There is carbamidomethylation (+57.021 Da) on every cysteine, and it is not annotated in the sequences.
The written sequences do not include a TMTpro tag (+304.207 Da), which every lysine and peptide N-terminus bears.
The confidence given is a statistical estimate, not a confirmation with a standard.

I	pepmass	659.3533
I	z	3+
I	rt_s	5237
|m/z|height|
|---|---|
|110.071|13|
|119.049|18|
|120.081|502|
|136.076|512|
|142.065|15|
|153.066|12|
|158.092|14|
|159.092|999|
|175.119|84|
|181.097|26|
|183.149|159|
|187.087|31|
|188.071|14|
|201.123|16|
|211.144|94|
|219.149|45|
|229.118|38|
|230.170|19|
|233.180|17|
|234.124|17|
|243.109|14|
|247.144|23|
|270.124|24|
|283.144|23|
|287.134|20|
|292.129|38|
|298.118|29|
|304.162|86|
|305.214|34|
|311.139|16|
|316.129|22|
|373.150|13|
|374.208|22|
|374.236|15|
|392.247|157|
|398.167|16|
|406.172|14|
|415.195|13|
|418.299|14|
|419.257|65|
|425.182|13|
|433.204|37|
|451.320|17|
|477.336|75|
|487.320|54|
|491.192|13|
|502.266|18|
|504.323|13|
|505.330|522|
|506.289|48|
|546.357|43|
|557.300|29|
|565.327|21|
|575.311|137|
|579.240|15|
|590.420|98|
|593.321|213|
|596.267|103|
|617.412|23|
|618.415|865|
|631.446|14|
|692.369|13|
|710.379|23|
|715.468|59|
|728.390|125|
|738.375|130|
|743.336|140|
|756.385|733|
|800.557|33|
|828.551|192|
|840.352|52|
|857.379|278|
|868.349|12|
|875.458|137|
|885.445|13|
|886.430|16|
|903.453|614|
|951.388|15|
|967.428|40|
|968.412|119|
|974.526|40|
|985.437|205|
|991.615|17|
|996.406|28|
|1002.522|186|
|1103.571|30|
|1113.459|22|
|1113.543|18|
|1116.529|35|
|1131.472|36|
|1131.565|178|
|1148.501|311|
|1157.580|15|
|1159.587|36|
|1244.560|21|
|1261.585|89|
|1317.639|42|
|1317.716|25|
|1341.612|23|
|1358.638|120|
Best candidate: SLIPLYQNFYEER (0.99)
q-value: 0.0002
Species: Rattus norvegicus
Order taken from the database: none
Ions assigned: 120.081 -> Imm-F, 136.076 -> Imm-Y, 158.092 -> y1-NH3, 175.119 -> y1, 183.149 -> int(IP-CO), 211.144 -> int(IP), 243.109 -> int(QN), 283.144 -> int(FY-CO), 287.134 -> y2-NH3, 292.129 -> int(YQ), 304.162 -> y2, 305.214 -> cleaved tag, 311.139 -> int(FY), 374.208 -> int(PLY), 392.247 -> b1, 406.172 -> int(YQN), 415.195 -> y3-H2O, 425.182 -> int(NFY), 433.204 -> y3, 477.336 -> a2, 487.320 -> b2-H2O, 502.266 -> int(PLYQ), 505.330 -> b2, 579.240 -> y4-NH3, 590.420 -> a3, 596.267 -> y4, 618.415 -> b3, 715.468 -> b4, 743.336 -> y5, 800.557 -> a5, 828.551 -> b5, 840.352 -> y6-NH3, 857.379 -> y6, 967.428 -> y7-H2O, 968.412 -> y7-NH3, 985.437 -> y7, 991.615 -> b6, 1131.472 -> y8-NH3, 1148.501 -> y8, 1244.560 -> y9-NH3, 1261.585 -> y9, 1341.612 -> y10-NH3, 1358.638 -> y10

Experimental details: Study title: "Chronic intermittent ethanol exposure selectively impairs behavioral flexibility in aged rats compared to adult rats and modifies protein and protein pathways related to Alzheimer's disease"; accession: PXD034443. Species of origin: Rattus norvegicus. Conditions of this sample: material: hippocampus; time: aged (70 weeks old at start); tmt mix: ethanol gavage and water gavage rats; fraction: 11. For digestion, trypsin was used. The measurements were made on Q Exactive HF.